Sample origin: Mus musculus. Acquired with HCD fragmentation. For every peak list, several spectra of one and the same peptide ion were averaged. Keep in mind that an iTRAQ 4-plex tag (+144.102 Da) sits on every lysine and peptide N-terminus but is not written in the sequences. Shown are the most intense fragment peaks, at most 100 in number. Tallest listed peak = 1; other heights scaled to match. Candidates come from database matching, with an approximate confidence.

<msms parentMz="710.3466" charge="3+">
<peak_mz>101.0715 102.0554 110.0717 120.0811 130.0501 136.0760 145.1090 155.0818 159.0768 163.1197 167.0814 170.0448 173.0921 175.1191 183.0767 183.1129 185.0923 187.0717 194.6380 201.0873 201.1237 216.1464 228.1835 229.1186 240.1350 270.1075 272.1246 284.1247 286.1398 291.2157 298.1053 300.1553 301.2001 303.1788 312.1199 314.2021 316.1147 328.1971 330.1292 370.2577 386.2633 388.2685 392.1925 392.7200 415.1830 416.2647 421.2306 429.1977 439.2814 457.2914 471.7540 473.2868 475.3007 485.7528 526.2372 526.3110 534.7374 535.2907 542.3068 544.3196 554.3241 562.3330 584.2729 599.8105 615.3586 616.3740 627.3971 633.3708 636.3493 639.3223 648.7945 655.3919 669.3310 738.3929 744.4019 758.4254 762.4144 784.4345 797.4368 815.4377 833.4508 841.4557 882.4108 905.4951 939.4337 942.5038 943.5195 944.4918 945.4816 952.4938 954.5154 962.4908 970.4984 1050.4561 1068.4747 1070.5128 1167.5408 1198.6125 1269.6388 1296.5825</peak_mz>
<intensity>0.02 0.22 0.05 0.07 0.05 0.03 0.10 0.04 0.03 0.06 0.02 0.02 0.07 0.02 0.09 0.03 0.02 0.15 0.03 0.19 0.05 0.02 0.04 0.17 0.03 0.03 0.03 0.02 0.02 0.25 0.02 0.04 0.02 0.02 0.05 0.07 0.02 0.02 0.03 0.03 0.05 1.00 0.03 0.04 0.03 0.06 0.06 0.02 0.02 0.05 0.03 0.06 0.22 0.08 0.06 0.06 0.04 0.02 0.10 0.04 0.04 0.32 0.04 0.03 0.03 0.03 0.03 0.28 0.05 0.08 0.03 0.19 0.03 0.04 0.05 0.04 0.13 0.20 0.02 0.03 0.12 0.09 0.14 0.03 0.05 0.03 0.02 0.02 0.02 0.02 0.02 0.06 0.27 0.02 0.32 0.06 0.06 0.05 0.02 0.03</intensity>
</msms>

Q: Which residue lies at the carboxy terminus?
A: Lysine, i.e. K.

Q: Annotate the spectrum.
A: 102.0554 is E immonium, 145.1090 is cleaved tag, 159.0768 is int. AS, 167.0814 is int. SP-H2O, 173.0921 is int. EA-CO, 183.0767 is int. EA-H2O, 183.1129 is int. SL-H2O, 185.0923 is int. SP, 187.0717 is int. EG, 194.6380 is y2++, 201.0873 is int. EA, 201.1237 is int. SL, 216.1464 is b1, 229.1186 is int. EV, 272.1246 is int. AEA, 286.1398 is int. GEV, 291.2157 is y1, 298.1053 is int. EGE-H2O, 300.1553 is int. LEG, 303.1788 is b2, 312.1199 is int. EAE-H2O, 316.1147 is int. EGE, 330.1292 is int. EAE, 370.2577 is y2-H2O, 388.2685 is y2, 415.1830 is int. EGEV, 416.2647 is b3, 429.1977 is int. LEGE, 457.2914 is y3-H2O, 473.2868 is b4, 475.3007 is y3, 542.3068 is b5-H3PO4, 544.3196 is y4-H2O, 562.3330 is y4, 615.3586 is y5-H2O, 633.3708 is y5, 655.3919 is b6-H3PO4, 744.4019 is y6-H2O, 762.4144 is y6, 784.4345 is b7-H3PO4, 815.4377 is y7-H2O, 833.4508 is y7, 841.4557 is b8-H3PO4, 882.4108 is b7, 939.4337 is b8, 962.4908 is y8, 970.4984 is b9-H3PO4, 1050.4561 is b9-H2O, 1068.4747 is b9, 1167.5408 is b10, 1198.6125 is b11-H3PO4, 1269.6388 is b12-H3PO4, 1296.5825 is b11

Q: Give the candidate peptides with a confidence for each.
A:
  ASLGS[Phospho]LEGEVEAEASSPK (prob. 0.99)

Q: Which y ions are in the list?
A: y1, y2, y3, y4, y5, y6, y7 and y8.

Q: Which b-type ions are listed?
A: b1, b2, b3, b4, b7, b8, b9, b10 and b11.

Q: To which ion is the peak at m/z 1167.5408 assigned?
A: That's b10 at m/z 1167.5408, in other words the first 10 residues (ASLGSLEGEV), charge 1+.